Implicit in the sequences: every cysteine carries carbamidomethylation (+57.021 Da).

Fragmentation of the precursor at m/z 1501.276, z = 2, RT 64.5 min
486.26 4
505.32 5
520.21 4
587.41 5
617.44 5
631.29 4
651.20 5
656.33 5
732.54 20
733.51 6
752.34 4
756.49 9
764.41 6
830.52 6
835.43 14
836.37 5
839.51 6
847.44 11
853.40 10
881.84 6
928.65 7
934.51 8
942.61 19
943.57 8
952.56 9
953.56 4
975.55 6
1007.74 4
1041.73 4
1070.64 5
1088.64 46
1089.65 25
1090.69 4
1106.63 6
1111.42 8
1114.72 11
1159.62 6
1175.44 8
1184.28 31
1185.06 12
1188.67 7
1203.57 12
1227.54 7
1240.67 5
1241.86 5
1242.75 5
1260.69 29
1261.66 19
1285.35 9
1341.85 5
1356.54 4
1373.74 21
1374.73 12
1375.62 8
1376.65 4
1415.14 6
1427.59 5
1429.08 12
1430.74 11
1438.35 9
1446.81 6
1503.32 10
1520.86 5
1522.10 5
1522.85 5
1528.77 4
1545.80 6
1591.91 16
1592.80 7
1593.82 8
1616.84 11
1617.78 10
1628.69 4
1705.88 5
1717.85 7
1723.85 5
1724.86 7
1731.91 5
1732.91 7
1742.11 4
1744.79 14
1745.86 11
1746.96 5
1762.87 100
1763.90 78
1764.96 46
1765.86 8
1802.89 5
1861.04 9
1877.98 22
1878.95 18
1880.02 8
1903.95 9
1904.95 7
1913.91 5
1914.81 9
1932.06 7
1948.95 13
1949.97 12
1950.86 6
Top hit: TAFISDFAVTADGNAFIGDIKDKVTAWK (99%)
Modified residues: none
Molecular formula: C138H209N33O42
Explained intensity: 58%
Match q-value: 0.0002
Precursor neutral mass: 3000.537 Da
Residues the ladder does not order: T1-F3, F7-A8, K23-V24, T25-K28
Peak annotations: y(4)+ at 505.32, b(5)+ at 520.21, y(6)+ at 732.54, y(6)+ isotope at 733.51, b(7)-H2O+ at 764.41, y(7)-NH3+ at 830.52, b(8)-H2O+ at 835.43, y(7)+ at 847.44, b(8)+ at 853.40, b(9)-H2O+ at 934.51, b(9)+ at 952.56, b(9)+ isotope at 953.56, y(8)+ at 975.55, y(9)-H2O+ at 1070.64, y(9)+ at 1088.64, y(9)+ isotope at 1089.65, b(11)-H2O+ at 1106.63, y(22)++ at 1184.28, y(10)+ at 1203.57, y(11)+ at 1260.69, y(11)+ isotope at 1261.66, y(24)++ at 1285.35, y(25)++ at 1341.85, y(12)+ at 1373.74, y(12)+ isotope at 1374.73, y(13)+ at 1520.86, y(14)+ at 1591.91, y(14)+ isotope at 1592.80, b(16)+ at 1628.69, y(15)+ at 1705.88, b(17)-H2O+ at 1723.85, b(17)-NH3+ at 1724.86, y(16)+ at 1762.87, y(16)+ isotope at 1763.90, y(17)+ at 1877.98, y(17)+ isotope at 1878.95, b(19)+ at 1913.91, y(18)-NH3+ at 1932.06, y(18)+ at 1948.95, y(18)+ isotope at 1949.97

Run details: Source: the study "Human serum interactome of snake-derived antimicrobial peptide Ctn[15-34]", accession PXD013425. The sample originates from Homo sapiens. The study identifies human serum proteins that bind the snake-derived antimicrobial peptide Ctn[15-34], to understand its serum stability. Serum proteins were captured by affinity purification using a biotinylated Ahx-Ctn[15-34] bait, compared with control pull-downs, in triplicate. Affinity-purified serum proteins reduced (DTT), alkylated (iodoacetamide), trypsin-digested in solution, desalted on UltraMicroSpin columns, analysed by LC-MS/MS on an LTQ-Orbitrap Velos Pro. The digestion used trypsin. Note that the data were acquired on LTQ Orbitrap Velos with CID fragmentation. Fragment m/z values are accurate only to about 0.5.